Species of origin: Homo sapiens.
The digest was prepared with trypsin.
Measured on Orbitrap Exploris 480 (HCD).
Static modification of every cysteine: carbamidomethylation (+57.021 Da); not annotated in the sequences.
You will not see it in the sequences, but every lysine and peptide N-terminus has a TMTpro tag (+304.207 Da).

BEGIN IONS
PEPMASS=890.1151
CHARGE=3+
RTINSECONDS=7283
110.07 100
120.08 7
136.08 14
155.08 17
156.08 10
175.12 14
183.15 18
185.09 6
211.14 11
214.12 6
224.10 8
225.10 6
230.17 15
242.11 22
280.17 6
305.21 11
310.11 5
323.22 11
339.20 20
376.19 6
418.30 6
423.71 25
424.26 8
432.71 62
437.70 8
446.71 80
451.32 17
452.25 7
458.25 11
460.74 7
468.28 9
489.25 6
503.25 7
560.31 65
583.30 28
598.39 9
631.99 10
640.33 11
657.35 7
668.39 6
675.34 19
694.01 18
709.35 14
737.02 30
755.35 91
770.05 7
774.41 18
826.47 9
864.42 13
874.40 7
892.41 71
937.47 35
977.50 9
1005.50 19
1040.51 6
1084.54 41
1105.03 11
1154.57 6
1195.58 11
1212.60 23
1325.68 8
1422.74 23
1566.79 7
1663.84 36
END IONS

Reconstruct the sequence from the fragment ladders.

Precursor m/z = 890.1151, charge = 3+, neutral mass = 2667.323 Da.

y series | from C-terminus | start H2O + H+ (19.018):
y1 175.12: +156.10 = R
y3 376.19: +201.07 = a gap that could be N + S
y5 560.31: +184.12 = a gap that could be A + L/I
y6 675.34: +115.03 = D
y7 774.41: +99.07 = V
y8 937.47: +163.06 = Y
y9 1084.54: +147.07 = F
y10 1212.60: +128.06 = Q
y11 1325.68: +113.08 = L/I
y12 1422.74: +97.06 = P
y14 1566.79: +144.05 = a gap that could be G + S
y15 1663.84: +97.05 = P
From: last y ion; to: whole peptide (MH+); difference: 1004.49 = a stretch of undetermined residues

The b-ion series, read from the N-terminus, with a start of 1.007 (one proton):
b1 468.28: +467.27 = Y with the terminal +304.21
b2 583.30: +115.02 = D
b3 640.33: +57.03 = G
b4 755.35: +115.02 = perhaps D
b5 892.41: +137.06 = H
b6 1005.50: +113.09 = L/I

Partial sequence: YDG(115.02 Da)HLP(144.05 Da)PLQFYVD(184.12 Da)(201.07 Da)R. L stands for leucine or isoleucine, which have the same mass.

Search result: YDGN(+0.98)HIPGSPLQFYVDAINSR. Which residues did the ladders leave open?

The gap of 115.02 is N(+0.98), calculated 115.027.
The gap of 144.05 is GS, calculated 144.053.
The gap of 184.12 is AI, calculated 184.121.
The gap of 201.07 is NS, calculated 201.075.
Whole peptide: calculated 2667.325 Da, measured 2667.323.

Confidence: near certain
Peak assignments: imm H (110.07), b4+ (755.35), b5++ (446.71), b5+ (892.41), y5+ (560.31), y9+ (1084.54), y15+ (1663.84), y8+ (937.47), b2+ (583.30), y12+ (1422.74), y10+ (1212.60), int PGS (242.11), int PLQ (339.20), y6+ (675.34), b6+ (1005.50), y7+ (774.41), int IP-CO (183.15), int PG (155.08), y1+ (175.12), imm Y (136.08), a5+ (864.42), b3+ (640.33), int IP (211.14), cleaved tag (305.21), y10-NH3+ (1195.58), b1+ (468.28), a6+ (977.50), y11+ (1325.68), int PGS-H2O (224.10), b5-H2O++ (437.70), b6++ (503.25), b5-H2O+ (874.40), imm F (120.08), int PGSPL (452.25), y14+ (1566.79), y3+ (376.19), int SP (185.09), int GN(+0.98)H (310.11)